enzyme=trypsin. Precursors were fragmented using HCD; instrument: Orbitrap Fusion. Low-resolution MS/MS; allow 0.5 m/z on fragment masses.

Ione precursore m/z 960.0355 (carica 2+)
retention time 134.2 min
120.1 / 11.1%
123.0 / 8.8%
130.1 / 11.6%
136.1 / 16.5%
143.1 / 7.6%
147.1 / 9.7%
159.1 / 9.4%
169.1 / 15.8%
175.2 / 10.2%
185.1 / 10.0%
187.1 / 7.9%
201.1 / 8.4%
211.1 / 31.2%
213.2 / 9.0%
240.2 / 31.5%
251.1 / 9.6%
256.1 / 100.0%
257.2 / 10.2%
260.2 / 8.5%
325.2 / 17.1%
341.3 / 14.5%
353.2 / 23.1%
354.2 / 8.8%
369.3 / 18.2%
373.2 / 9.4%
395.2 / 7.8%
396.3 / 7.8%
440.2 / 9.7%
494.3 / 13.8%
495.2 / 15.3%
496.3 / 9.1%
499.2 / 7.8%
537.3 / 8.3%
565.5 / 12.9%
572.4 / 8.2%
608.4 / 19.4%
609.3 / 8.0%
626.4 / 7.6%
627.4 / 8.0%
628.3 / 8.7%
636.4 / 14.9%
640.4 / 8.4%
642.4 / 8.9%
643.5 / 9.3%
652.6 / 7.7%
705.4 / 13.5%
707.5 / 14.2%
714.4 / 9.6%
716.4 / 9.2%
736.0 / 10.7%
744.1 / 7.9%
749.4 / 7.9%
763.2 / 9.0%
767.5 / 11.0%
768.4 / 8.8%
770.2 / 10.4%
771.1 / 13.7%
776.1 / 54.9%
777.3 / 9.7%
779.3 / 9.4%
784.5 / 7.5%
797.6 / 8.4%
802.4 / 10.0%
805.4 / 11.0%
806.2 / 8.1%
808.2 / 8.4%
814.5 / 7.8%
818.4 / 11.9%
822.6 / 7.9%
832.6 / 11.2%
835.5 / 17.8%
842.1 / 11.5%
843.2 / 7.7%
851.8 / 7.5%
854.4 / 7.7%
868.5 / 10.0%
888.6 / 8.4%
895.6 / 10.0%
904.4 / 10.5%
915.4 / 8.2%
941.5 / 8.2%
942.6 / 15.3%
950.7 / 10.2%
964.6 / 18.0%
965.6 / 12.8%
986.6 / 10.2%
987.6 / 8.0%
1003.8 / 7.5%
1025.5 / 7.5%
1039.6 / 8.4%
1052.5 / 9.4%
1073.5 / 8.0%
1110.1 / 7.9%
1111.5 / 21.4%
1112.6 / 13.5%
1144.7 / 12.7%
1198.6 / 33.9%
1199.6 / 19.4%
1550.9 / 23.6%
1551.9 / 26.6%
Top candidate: AAILPAAISFEQAAASFLK, probability 99%
Modifications: none | Calculated monoisotopic mass: 1918.0564 Da | Error: +0.0 ppm | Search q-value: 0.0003 | Observed mass: 1918.056 Da | Order taken from the database: P5-A6, S16-F17
Peak labels: Imm-F at 120.1; y1-17 at 130.1; b2 at 143.1; y1 at 147.1; b3 at 256.1; y2 at 260.2; a4 at 341.3; b4 at 369.3; y4 at 494.3; b6 at 537.3; y5 at 565.5; b7 at 608.4; b7 13C at 609.3; y6 at 636.4; y7 at 707.5; y15^2 at 776.1; y8-17 at 818.4; y16^2 at 832.6; y8 at 835.5; y9 at 964.6; y9 13C at 965.6; y10 at 1111.5; y10 13C at 1112.6; y11 at 1198.6; y11 13C at 1199.6; y15 at 1550.9; y15 13C at 1551.9